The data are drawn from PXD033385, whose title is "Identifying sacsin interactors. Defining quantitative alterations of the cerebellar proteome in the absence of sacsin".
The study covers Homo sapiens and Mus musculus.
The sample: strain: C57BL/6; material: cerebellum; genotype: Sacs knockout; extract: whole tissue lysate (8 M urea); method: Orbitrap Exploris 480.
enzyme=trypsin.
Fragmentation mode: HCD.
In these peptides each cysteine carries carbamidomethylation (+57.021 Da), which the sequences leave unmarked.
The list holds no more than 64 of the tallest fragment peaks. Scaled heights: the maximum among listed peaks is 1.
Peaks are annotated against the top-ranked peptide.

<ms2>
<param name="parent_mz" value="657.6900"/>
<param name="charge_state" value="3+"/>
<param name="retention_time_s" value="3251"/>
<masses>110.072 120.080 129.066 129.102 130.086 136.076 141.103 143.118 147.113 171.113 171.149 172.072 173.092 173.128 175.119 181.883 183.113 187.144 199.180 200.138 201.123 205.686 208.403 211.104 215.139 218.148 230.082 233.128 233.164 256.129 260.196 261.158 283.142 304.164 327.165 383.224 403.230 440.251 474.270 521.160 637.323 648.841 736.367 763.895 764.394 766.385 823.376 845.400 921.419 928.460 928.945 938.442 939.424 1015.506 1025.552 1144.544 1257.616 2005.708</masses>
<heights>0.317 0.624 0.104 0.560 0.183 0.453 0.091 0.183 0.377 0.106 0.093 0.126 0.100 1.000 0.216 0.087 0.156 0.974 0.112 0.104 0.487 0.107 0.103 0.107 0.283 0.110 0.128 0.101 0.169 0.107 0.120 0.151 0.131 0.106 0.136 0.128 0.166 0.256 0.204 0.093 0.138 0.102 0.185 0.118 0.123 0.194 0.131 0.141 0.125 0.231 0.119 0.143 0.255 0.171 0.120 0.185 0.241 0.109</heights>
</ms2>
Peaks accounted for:
ion	m/z
y1	147.113
y7	928.460
y8	1015.506
y9	1144.544
y10	1257.616
y12^2+	736.367
b2	201.123
y1-H2O	129.102
y1-NH3	130.086
b2-H2O	183.113
a2	173.128
imm(Y)	136.076
Ranked matches:
1. TVVVTTILESPYVM(+15.99)M(+15.99)KK 90%
PTMs: oxidation on M14 and oxidation on M15
Chemical formula: C88H151N19O27S2
Calculated monoisotopic mass: 1970.0468 Da
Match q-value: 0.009